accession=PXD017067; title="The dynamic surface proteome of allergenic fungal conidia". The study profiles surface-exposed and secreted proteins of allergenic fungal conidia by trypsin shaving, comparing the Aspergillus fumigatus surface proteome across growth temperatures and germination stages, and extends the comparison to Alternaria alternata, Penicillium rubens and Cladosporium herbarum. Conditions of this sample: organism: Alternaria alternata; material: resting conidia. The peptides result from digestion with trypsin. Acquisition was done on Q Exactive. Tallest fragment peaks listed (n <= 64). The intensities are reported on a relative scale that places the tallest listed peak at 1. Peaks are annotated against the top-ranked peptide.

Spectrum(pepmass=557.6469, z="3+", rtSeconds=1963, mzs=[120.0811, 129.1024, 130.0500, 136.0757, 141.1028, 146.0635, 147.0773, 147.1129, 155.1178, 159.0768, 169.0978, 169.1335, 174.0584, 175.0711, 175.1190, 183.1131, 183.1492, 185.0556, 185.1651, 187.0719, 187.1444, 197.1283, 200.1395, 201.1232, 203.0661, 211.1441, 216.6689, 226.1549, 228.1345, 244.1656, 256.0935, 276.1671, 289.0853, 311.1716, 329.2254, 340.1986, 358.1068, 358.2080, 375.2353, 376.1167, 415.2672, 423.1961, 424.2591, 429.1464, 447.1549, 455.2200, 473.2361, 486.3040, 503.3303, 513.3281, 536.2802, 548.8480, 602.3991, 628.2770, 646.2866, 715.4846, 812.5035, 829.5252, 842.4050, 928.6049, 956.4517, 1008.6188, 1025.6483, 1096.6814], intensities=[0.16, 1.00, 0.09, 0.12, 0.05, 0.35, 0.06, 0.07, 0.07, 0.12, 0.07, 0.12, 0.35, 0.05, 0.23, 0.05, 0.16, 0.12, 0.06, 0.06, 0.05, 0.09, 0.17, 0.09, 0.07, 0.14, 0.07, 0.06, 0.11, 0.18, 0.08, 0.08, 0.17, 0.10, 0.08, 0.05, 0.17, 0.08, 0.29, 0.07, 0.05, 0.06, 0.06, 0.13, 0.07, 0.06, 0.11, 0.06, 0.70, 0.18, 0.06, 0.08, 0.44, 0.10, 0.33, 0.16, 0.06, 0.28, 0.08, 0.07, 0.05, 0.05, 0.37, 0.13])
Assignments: 503.3303 (y4) | 602.3991 (y5) | 1025.6483 (y9) | 174.0584 (b1) | 146.0635 (a1) | 646.2866 (b6) | 375.2353 (y3) | 829.5252 (y7) | 175.1190 (y1) | 513.3281 (y9²⁺) | 289.0853 (b2) | 358.1068 (b3-H2O) | 200.1395 (internal AK) | 715.4846 (y6) | 1096.6814 (y10) | 429.1464 (b4-H2O) | 169.1335 (internal PV-CO) | 185.0556 (internal DS-H2O) | 159.0768 (internal SA) | 228.1345 (internal NL) | 311.1716 (internal PVN) | 628.2770 (b6-H2O) | 197.1283 (internal PV) | 201.1232 (internal VT) | 358.2080 (y3-NH3) | 276.1671 (y2) | 548.8480 (y10²⁺) | 842.4050 (b8) | 447.1549 (b4) | 203.0661 (internal DS) | 169.0978 (internal AP) | 376.1167 (b3) | 424.2591 (internal PVNL) | 486.3040 (y4-NH3) | 812.5035 (y7-NH3) | 415.2672 (y7²⁺) | 1008.6188 (y9-NH3) | 956.4517 (b9) | 183.1131 (internal VT-H2O) | 175.0711 (internal DS-CO) | 141.1028 (internal AP-CO)
Peptide: (+42.01)-MDSAKAPVNLVKVTR (0.99)
Mods: acetylation on the N-terminus | Mass error: +0.2 ppm | Share of listed intensity explained: 69% | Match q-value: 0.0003 | From protein: Ribosomal protein S28e (AA0117_g1710, A0A177DAL7) | Protein positions: 1-15 | Observed mass: 1669.919 Da